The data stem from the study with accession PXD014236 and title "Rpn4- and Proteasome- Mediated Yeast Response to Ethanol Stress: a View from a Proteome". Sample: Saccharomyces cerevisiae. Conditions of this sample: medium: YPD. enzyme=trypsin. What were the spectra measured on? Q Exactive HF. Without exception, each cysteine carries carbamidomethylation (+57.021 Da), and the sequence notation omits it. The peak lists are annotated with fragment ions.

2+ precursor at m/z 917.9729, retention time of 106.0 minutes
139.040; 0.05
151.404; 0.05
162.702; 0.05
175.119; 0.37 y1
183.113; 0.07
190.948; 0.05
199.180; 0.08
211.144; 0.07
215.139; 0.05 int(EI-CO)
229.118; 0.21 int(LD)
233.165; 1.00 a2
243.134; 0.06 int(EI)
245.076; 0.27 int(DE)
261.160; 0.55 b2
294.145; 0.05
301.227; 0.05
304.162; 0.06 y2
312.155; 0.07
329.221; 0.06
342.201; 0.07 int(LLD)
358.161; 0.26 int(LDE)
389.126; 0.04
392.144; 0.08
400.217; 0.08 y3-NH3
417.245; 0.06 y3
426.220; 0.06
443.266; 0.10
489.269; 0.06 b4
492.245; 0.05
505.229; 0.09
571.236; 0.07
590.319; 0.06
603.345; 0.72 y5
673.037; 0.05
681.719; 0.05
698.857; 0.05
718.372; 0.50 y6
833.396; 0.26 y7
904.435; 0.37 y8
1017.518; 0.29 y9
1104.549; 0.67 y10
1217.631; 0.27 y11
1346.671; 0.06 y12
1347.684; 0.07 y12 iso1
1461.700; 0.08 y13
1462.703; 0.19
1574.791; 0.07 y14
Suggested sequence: FLLDEISLADDSVLER (almost certain, 99%)
Formula: C81H131N19O29
Calculated mass: 1833.9360 Da
Intensity explained: 81%
Bonds covered: 13 of 15
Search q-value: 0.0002
Protein match: Midasin (MDN1, Q12019)
Protein positions: 1489-1504
Protein's organism: Saccharomyces cerevisiae
Precursor neutral mass: 1833.931 Da
Termini: one end was not made by the enzyme
Order not fixed by the main ion series: F1-L2, S12-V13